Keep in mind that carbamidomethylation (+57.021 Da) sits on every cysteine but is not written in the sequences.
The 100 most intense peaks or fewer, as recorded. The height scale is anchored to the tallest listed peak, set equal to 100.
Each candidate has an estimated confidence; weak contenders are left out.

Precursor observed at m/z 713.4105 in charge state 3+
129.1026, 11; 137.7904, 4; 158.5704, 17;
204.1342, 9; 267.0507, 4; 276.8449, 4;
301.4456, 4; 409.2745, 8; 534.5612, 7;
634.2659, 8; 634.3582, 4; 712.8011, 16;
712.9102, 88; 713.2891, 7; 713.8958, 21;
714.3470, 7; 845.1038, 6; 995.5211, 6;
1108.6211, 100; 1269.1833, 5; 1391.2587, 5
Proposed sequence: HVLLYGTNPLSRLKLDNGK - tentative
Neutral mass: 2137.210 Da
Fragment matches: 204.1342 (y2) | 995.5211 (b9) | 1108.6211 (b10) | 129.1026 (y1-H2O)

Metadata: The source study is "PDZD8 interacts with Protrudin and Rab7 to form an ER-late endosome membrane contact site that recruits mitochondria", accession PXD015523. organism=Homo sapiens. Digestion protease: trypsin. The peptides were measured on Q Exactive Plus. Charge deconvolution was applied to those fragments whose charge was readable.